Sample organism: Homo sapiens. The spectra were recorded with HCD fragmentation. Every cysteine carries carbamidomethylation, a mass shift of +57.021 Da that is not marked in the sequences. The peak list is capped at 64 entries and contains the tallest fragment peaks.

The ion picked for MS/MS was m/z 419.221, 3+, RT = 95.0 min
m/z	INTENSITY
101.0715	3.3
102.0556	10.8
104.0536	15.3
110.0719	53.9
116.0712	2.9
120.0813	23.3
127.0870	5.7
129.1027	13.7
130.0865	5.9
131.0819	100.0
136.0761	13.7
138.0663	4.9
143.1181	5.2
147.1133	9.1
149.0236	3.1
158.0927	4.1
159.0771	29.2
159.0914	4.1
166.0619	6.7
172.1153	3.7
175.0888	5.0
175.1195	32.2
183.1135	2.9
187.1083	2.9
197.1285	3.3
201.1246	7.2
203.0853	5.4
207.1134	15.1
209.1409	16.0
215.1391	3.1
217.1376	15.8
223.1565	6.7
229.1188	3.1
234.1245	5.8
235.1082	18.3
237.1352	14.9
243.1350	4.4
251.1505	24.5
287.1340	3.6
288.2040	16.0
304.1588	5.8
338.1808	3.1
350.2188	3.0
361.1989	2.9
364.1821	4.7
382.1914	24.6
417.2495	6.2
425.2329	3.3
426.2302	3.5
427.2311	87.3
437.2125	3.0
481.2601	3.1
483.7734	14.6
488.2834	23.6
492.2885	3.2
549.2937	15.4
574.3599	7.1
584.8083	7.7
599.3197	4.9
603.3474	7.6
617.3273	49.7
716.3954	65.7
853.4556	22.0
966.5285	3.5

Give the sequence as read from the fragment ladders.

The uncharged mass of the precursor at m/z 419.221 (3+) is 1254.641 Da.

y series, reading in from the C-terminus, initial value water plus a proton (19.018):
y1 175.1195: +156.1017 = R
y2 304.1588: +129.0393 = E
y3 417.2495: +113.0907 = L/I
y4 488.2834: +71.0339 = A
y5 617.3273: +129.0439 = E
y6 716.3954: +99.0681 = V
y7 853.4556: +137.0602 = H
Between the last y ion and the whole peptide (MH+): 402.19 = a gap of unknown composition

What the steps support is <402.19>HVEALER; they leave the rest open. L stands for leucine or isoleucine, which have the same mass.

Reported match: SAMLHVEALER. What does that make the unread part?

402.19 Da is SAML, whose residues add up to 402.194.
The whole peptide comes to 1254.639 Da, against 1254.641 measured.

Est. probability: 0.99
Ions assigned:
131.08 → a2
427.23 → y7²⁺
716.40 → y6
110.07 → Imm-H
617.33 → y5
175.12 → y1
159.08 → b2
382.19 → internal MLH
251.15 → internal LH
488.28 → y4
853.46 → y7
209.14 → internal HV-CO
549.29 → y9²⁺
104.05 → Imm-M
237.14 → internal HV
483.77 → y8²⁺
102.06 → Imm-E
584.81 → y10²⁺
201.12 → internal VE-CO
223.16 → internal LH-CO
417.25 → y3
304.16 → y2
203.09 → internal AM
175.09 → internal AM-CO
599.32 → y5-H2O
243.14 → internal LE
158.09 → y1-NH3
287.13 → y2-NH3
481.26 → internal MLHV
229.12 → internal VE
215.14 → internal LE-CO
350.22 → internal LHV
437.21 → internal HVEA